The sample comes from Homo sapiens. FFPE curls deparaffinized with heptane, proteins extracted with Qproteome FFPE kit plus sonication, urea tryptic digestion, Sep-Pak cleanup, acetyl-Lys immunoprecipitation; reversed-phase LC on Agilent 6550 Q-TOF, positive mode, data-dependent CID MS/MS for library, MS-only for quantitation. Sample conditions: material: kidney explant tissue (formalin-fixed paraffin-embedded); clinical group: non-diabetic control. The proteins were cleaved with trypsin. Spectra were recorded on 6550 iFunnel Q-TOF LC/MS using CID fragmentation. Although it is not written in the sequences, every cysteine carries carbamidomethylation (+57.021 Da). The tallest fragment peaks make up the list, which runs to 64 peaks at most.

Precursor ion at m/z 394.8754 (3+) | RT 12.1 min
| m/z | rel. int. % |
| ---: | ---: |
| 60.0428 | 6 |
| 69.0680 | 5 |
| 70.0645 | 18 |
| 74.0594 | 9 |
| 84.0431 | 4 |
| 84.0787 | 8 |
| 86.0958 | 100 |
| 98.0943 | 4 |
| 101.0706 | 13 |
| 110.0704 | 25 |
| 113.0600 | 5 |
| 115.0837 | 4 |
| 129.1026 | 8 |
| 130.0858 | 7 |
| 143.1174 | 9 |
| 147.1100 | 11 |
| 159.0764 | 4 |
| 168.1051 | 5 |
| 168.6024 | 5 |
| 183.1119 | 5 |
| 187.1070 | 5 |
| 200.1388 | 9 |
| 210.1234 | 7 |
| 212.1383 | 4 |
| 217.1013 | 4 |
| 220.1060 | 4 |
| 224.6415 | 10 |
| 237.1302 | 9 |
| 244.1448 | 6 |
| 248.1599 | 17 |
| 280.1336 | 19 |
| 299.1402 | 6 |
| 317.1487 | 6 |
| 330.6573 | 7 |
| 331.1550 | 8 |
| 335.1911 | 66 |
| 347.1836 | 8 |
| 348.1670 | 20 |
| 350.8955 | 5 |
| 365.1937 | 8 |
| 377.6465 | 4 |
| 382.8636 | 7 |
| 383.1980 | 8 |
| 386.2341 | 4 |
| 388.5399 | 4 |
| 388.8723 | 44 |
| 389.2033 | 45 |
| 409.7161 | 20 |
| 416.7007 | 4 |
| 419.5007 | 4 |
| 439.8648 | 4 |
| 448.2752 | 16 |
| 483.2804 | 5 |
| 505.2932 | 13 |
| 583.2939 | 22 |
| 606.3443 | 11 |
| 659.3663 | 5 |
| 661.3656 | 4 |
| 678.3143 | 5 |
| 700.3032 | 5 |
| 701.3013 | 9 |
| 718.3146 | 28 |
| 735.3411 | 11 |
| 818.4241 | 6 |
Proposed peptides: unidentified
Observed mass: 1181.604 Da